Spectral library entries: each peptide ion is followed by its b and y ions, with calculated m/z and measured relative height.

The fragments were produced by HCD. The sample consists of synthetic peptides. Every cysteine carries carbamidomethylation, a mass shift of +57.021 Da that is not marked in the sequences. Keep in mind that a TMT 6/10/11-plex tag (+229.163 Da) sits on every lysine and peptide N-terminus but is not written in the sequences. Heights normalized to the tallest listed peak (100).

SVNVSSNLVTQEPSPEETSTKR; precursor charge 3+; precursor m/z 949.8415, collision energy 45
175.12 15 y_1
317.20 35 b_1
411.26 3 y_5^2
416.27 27 b_2
475.78 2 y_6^2
530.31 100 b_3
532.38 3 y_2
588.82 4 y_8^2
629.38 48 b_4
632.34 2 y_9^2
680.87 2 y_10^2
716.41 30 b_5
720.46 3 y_4
803.45 26 b_6
821.50 7 y_5
917.49 60 b_7
950.55 8 y_6
1030.57 13 b_8
1129.64 3 b_9
1159.61 5 y_19^2
1176.64 8 y_8
1263.67 3 y_9
1360.73 12 y_10

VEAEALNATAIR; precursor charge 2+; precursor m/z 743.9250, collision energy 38
175.12 100 y_1
288.20 10 y_2
329.24 67 b_1
359.24 10 y_3
458.28 62 b_2
460.29 10 y_4
529.32 26 b_3
531.32 10 y_5
645.37 12 y_6
658.36 57 b_4
729.40 88 b_5
758.45 10 y_7
829.49 36 y_8
842.48 44 b_6
956.53 20 b_7
958.53 15 y_9
1027.56 13 b_8
1029.57 37 y_10
1128.61 8 b_9
1158.61 46 y_11
1199.65 6 b_10
1312.73 11 b_11

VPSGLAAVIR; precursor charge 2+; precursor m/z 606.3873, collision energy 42
175.12 58 y_1
288.20 6 y_2
329.24 74 b_1
387.27 3 y_3
442.27 1 y_9^2
458.31 5 y_4
513.32 1 b_3
529.35 6 y_5
570.34 12 b_4
642.43 2 y_6
683.43 13 b_5
699.45 6 y_7
754.47 12 b_6
786.48 10 y_8
825.50 20 b_7
883.54 100 y_9
924.57 7 b_8